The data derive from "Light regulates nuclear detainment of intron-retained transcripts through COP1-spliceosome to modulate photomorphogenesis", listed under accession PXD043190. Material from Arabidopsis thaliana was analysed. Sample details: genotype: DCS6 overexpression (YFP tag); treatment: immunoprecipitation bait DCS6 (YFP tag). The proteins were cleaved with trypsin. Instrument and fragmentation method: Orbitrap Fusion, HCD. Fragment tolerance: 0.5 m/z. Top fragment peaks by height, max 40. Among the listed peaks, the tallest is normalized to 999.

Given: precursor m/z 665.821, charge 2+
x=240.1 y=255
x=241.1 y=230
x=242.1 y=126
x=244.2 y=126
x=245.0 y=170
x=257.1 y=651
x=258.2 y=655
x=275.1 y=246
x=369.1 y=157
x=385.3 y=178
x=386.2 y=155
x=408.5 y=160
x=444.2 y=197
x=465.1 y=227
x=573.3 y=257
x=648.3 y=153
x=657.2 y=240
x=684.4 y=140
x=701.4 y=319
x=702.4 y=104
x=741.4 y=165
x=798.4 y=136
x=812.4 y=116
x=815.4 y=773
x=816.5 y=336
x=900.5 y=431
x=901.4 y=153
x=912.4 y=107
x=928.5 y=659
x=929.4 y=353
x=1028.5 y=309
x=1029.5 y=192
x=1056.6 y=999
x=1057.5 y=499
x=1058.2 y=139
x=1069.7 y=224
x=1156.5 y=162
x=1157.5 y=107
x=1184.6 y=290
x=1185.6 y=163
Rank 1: RSAEEQNLQQQ
Confidence: 99%
Theoretical neutral mass: 1329.6273 Da
Explained intensity: 72%
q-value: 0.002
Cleavage: one end was not made by the enzyme
Residues whose order the peaks leave open: R1-S2, A3-E4
Fragment annotation: y2 +QQ 275.1 | b2 +RS 244.2 | b4 +AE 444.2 | b5 +E 573.3 | b6 +Q 701.4 | b7 +N 815.4 | b7 2+ 408.5 | b8 +L 928.5 | b9 +Q 1056.6 | b10 +Q 1184.6 | y2-H2O 257.1 | y2-NH3 258.2 | y3-H2O 385.3 | y6-NH3 741.4 | y10-H2O 1156.5 | b6-NH3 684.4 | b7-NH3 798.4 | prec-H2O 2+ 657.2 | b6 13C 702.4 | b7 13C 816.5 | b8 13C 929.4 | b9 13C 1057.5 | y10-H2O 13C 1157.5 | b10 13C 1185.6